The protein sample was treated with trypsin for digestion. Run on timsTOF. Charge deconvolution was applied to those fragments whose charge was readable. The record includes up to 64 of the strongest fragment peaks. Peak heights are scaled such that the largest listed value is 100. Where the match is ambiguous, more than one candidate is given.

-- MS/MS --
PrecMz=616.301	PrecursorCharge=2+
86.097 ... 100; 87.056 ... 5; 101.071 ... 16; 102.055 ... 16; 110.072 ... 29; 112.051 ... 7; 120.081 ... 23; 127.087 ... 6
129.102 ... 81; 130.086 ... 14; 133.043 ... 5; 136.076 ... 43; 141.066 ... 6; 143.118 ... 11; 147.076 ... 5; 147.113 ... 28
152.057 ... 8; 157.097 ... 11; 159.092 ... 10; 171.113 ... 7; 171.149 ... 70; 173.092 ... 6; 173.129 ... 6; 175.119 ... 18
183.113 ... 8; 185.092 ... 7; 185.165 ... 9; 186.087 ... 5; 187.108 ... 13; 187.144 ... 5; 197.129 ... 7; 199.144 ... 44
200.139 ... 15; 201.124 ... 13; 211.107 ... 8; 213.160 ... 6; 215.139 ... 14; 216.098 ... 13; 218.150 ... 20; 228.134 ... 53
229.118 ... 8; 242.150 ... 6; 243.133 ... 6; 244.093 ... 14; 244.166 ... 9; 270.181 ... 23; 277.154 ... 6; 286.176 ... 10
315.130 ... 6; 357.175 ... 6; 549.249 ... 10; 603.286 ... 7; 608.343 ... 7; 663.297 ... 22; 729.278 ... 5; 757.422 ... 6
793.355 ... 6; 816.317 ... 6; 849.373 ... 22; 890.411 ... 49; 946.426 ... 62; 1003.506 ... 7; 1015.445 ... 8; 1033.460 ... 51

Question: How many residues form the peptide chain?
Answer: Its length is 11 residues.

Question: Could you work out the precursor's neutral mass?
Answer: Taking the proton mass 1.00728 off the m/z and then multiplying by 2 gives 1230.587 Da.

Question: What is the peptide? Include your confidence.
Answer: VVSPWNSEDAK - almost certain, 99%

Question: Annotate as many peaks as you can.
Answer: y1 (147.113) | y2 (218.150) | y5 (549.249) | y6 (663.297) | y7 (849.373) | y8 (946.426) | y9 (1033.460) | b2 (199.144) | b3 (286.176) | y1-H2O (129.102) | y1-NH3 (130.086) | y2-H2O (200.139) | y2-NH3 (201.124) | y9-H2O (1015.445) | a2 (171.149) | immonium N (87.056) | immonium E (102.055) | immonium W (159.092)